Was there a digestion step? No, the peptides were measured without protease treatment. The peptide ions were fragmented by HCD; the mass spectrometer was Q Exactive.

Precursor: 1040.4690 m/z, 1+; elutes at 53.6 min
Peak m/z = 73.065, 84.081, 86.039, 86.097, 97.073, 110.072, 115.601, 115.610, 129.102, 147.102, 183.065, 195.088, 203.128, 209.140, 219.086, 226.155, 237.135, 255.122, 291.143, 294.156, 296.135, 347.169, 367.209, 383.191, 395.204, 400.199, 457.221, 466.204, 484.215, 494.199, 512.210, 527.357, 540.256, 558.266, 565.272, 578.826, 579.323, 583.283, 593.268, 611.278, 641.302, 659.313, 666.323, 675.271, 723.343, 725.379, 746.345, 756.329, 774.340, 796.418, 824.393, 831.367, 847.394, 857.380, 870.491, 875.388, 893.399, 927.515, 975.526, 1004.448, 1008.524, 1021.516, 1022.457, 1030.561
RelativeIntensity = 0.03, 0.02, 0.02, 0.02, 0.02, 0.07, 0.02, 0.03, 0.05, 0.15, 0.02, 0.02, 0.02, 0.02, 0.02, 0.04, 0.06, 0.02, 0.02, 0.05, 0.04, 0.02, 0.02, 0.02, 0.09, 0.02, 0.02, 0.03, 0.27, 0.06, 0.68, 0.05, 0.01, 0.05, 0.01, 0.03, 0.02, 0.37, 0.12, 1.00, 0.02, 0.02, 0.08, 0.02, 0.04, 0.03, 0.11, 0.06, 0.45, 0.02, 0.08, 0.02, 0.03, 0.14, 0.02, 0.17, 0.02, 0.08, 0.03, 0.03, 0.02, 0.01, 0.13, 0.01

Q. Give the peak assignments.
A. y5 666.323 | y6 723.343 | y7 824.393 | b5 512.210 | b6 611.278 | b7 774.340 | b8 875.388 | b5-H2O 494.199 | b6-H2O 593.268 | b7-H2O 756.329 | b8-H2O 857.380 | a5 484.215 | a6 583.283 | a7 746.345 | a8 847.394 | prec-H2O 1022.457 | internal GH 195.088 | internal HV-CO 209.140 | internal HV 237.135 | internal GHV 294.156 | internal TGH 296.135 | internal TGHV 395.204 | internal HVY 400.199 | internal GHVY 457.221 | Imm-H 110.072

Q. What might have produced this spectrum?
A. SETGHVYTF - secure

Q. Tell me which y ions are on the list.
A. y5, y6 and y7.

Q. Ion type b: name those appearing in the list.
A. b5, b6, b7 and b8.

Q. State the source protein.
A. Serum response factor (SRF, P11831), residues 189 to 197.

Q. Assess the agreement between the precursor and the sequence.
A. The error is +0.6 ppm, given a calculated m/z of 1040.4684.